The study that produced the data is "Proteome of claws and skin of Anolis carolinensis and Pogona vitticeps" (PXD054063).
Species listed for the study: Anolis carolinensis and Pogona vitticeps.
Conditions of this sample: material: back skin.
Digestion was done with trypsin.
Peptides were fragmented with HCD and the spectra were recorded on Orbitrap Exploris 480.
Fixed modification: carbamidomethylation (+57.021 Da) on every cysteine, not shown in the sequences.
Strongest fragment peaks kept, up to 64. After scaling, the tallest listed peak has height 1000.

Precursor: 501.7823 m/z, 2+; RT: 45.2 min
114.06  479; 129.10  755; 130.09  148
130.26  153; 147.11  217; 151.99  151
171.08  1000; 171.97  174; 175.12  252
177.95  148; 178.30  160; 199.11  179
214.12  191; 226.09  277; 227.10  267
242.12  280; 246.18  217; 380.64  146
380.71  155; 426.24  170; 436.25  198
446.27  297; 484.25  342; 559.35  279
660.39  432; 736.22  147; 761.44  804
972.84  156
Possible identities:
1) [Acetyl]-AGATTIEAVK, 99%
Precursor mass error: +10.7 ppm
Intensity explained: 65%
Backbone bonds with an ion: 8 of 9
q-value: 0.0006
Protein match: Tropomyosin alpha-3 chain isoform X9 (TPM3, A0A6J0V4K7)
Position in protein: 2-11
Protein's organism: Pogona vitticeps
Labelled peaks: [(114.06, "b1"), (129.10, "y1-H2O"), (130.09, "y1-NH3"), (147.11, "y1"), (171.08, "b2"), (214.12, "a3"), (242.12, "b3"), (246.18, "y2"), (436.25, "y9-H2O++"), (446.27, "y4"), (559.35, "y5"), (660.39, "y6"), (761.44, "y7")]